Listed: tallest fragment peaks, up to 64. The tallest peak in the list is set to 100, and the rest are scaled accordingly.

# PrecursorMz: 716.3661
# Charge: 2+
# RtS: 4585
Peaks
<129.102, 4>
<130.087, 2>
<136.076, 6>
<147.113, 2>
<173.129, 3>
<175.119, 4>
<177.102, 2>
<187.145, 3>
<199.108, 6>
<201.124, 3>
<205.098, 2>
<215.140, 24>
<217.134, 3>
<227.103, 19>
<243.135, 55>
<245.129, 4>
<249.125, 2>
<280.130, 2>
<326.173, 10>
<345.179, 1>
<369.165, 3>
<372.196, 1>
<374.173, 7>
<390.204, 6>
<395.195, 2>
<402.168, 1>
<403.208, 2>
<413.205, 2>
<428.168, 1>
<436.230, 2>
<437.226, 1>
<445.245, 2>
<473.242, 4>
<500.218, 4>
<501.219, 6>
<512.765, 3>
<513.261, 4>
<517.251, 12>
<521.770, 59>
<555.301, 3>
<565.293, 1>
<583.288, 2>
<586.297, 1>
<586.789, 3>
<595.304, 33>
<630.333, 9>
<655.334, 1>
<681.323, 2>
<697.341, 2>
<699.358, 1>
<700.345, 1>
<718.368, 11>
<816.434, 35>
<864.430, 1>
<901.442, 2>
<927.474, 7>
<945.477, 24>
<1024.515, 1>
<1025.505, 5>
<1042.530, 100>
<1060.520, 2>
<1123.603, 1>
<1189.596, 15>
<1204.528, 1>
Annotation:
- 175.119: y1
- 403.208: y3
- 517.251: y4
- 630.333: y5
- 816.434: y7
- 945.477: y8
- 473.242: y8++
- 1042.530: y9
- 521.770: y9++
- 1189.596: y10
- 595.304: y10++
- 243.135: b2
- 390.204: b3
- 500.218: y4-NH3
- 699.358: y6-H2O
- 700.345: y6-NH3
- 927.474: y8-H2O
- 1024.515: y9-H2O
- 1025.505: y9-NH3
- 512.765: y9-H2O++
- 513.261: y9-NH3++
- 586.297: y10-H2O++
- 586.789: y10-NH3++
- 372.196: b3-H2O
- 215.140: a2
- 173.129: SI-CO internal
- 199.108: PE-CO internal
- 201.124: SI internal
- 217.134: FP-CO internal
- 227.103: PE internal
- 245.129: FP internal
- 326.173: PEV internal
- 374.173: EFP internal
- 413.205: PEVS internal
Leading candidate: LEFPEVSINNNR
Probability correct: 99%
Mods: none | Precursor error: +1.6 ppm | Matched intensity: 86% | Bonds covered: 8 of 11 | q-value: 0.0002 | Organism: Mus musculus | Residues the ladder does not order: L1-E2, V6-S7

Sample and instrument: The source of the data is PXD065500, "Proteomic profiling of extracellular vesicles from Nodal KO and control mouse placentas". Species sampled: Mus musculus. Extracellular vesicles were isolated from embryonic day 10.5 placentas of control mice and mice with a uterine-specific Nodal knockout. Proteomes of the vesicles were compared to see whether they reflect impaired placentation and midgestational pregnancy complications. The sample: material: placental extracellular vesicles; time: embryonic day 10.5; extract: size exclusion chromatography EVs, gel band. Enzyme used for proteolysis: trypsin. The spectra were recorded on Orbitrap Fusion.